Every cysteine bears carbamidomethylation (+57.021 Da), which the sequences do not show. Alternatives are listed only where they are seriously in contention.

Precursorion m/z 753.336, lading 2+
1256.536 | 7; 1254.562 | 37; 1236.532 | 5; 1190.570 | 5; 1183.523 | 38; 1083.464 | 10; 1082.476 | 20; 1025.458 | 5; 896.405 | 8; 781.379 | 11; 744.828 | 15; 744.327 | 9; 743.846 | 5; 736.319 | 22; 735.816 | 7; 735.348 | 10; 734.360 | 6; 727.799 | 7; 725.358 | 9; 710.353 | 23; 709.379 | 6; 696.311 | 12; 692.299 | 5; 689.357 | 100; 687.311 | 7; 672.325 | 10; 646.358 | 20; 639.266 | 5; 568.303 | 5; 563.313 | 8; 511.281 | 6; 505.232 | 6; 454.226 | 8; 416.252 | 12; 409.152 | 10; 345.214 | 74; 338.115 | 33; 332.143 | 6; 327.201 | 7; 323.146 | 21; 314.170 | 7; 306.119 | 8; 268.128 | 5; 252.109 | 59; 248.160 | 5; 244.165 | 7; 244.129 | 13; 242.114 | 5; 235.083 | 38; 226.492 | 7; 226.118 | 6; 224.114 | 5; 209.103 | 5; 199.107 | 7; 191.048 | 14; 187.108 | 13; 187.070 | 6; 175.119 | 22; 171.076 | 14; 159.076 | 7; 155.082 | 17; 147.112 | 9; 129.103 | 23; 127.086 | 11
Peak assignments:
175.119  y1+
505.232  y4+
781.379  y6+
896.405  y7+
1025.458  y8+
1082.476  y9+
1183.523  y10+
1254.562  y11+
696.311  y12++
252.109  b2+
323.146  b3+
1236.532  y11-H2O+
687.311  y12-H2O++
235.083  b2-NH3+
306.119  b3-NH3+
224.114  a2+
744.327  parent-H2O++
744.828  parent-NH3++
Peptide call: NHATGEDYITNDR
P(correct): 99%
Molecular formula: C61H92N20O25
Theoretical neutral mass: 1504.6542 Da
Cleavages seen: 9 of 12
Precursor neutral mass: 1504.657 Da

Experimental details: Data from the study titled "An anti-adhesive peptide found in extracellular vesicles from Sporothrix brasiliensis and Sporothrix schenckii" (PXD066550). The specimen is from Sporothrix sp. Extracellular vesicles were isolated from two sporotrichosis agents, Sporothrix brasiliensis and Sporothrix schenckii, grown on solid medium, and their protein cargo was characterised by label-free proteomics to find shared and species-specific components. Three biological replicates per species were run, mostly in technical duplicate. The peptides come from proteins digested with trypsin. The spectra come from Orbitrap Exploris 480, and fragmentation was by HCD.